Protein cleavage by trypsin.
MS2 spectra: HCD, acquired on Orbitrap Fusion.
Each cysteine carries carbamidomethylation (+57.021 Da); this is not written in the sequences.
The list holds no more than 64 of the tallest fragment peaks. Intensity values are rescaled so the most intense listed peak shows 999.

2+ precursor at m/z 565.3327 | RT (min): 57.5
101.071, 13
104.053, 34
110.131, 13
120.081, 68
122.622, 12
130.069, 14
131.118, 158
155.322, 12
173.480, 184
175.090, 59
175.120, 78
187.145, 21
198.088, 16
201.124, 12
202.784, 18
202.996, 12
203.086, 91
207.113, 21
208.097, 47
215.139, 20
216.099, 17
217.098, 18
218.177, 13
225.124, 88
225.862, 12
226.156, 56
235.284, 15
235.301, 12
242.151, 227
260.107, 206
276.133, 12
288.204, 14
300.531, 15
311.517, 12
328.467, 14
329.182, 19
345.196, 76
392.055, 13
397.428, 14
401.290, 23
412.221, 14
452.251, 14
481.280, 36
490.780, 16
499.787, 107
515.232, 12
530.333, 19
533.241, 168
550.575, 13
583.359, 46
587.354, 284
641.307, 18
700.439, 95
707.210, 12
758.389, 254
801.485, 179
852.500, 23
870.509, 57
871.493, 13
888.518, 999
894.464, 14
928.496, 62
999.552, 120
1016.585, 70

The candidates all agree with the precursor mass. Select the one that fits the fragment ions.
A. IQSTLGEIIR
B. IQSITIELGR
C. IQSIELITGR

IQSTLGEIIR (A).

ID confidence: confident
Explained peaks: y1+ +R 175.120 | y2+ +I 288.204 | y3+ +I 401.290 | y4+ +E 530.333 | y5+ +G 587.354 | y6+ +L 700.439 | y7+ +T 801.485 | y8+ +S 888.518 | y9+ +Q 1016.585 | b2+ +IQ 242.151 | b3+ +S 329.182 | y8-H2O+ 870.509 | y8-NH3+ 871.493 | y9-NH3+ 999.552 | y9-H2O++ 499.787 | b2-NH3+ 225.124 | b4-H2O+ 412.221 | int. TL-CO 187.145 | int. QS-H2O 198.088 | int. TL 215.139 | int. QS 216.099 | Q immonium 101.071
Apparently also in the isolation window: MAGLPKPTGCV (2+), giving b2+ 203.086 | b3+ 260.107 | y5+ 533.241 | y7+ 758.389 | y9+ 928.496